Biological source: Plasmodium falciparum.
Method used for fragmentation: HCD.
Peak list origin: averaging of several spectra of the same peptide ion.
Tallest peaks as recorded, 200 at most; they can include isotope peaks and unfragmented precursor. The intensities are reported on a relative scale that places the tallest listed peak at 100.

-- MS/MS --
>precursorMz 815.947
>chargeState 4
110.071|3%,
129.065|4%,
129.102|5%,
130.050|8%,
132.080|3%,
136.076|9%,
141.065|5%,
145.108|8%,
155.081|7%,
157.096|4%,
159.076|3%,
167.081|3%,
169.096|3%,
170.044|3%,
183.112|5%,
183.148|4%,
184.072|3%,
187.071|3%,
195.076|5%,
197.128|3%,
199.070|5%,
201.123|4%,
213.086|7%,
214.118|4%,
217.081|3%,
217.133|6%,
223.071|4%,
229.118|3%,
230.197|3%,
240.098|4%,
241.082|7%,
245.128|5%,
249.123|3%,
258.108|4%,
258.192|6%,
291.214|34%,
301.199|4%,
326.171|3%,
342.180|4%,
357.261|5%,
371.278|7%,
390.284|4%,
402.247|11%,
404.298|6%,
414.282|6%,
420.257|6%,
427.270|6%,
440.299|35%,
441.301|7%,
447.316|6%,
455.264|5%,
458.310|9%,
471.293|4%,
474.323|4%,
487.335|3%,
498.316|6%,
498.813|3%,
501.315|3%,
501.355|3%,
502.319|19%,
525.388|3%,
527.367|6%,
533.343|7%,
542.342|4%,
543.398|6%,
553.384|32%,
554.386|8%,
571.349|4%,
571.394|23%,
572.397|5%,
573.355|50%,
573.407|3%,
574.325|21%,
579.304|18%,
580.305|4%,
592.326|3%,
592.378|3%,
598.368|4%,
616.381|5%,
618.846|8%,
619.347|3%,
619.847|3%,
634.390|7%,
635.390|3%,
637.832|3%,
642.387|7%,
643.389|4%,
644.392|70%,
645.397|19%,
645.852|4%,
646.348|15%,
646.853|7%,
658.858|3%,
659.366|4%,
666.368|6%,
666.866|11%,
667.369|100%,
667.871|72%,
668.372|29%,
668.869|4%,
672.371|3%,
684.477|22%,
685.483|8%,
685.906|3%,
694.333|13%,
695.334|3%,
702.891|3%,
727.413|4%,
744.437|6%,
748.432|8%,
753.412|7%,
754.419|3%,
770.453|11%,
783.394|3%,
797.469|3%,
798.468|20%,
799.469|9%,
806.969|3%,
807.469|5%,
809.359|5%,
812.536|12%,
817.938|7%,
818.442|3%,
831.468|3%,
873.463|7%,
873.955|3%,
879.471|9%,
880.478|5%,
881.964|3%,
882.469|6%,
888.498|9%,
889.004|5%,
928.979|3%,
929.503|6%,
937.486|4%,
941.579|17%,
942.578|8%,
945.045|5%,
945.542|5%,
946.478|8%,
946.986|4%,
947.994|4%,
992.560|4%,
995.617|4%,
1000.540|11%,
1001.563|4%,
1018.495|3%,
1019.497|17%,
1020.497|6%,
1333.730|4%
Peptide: [+144.1021]-LVTLLQEVDTIEQETIK[+144.1021]PLDDC[+57.0215]QK[+144.1021], 0.99
Modifications: an iTRAQ 4-plex tag on the N-terminus, an iTRAQ 4-plex tag on K17, carbamidomethylation on C22 and an iTRAQ 4-plex tag on K24; Formula: C134[13C]9H242N33[15N]3O47S; Residues the ladder does not order: V8-I11, P18-L19, C22-Q23
Assigned peaks: whole tag at 145.108, a1+ at 230.197, b1+ at 258.192, y1+ at 291.214, internal PLD at 326.171, b2+ at 357.261, y2-NH3+ at 402.247, b3-H2O+ at 440.299, b3-H2O+ isotope at 441.301, b3+ at 458.310, internal TIK[+144.1021] at 487.335, a4+ at 543.398, b4-H2O+ at 553.384, b4-H2O+ isotope at 554.386, b4+ at 571.394, b4+ isotope at 572.397, b4+ 2nd isotope at 573.407, y3+ at 579.304, y3+ isotope at 580.305, internal K[+144.1021]PLD at 598.368, internal ETIK[+144.1021] at 616.381, y8-NH3++ at 637.832, y8++ at 646.348, y8++ isotope at 646.853, b5+ at 684.477, b5+ isotope at 685.483, y4+ at 694.333, y4+ isotope at 695.334, y9++ at 702.891, y10++ at 753.412, y5+ at 809.359, b6+ at 812.536, y11++ at 817.938, y11++ isotope at 818.442, y12-NH3++ at 873.463, y12-NH3++ isotope at 873.955, y12++ at 881.964, y12++ isotope at 882.469, y13-H2O++ at 937.486, b7+ at 941.579, b7+ isotope at 942.578, y13++ at 946.478, y13++ isotope at 946.986, y7+ at 1019.497, y7+ isotope at 1020.497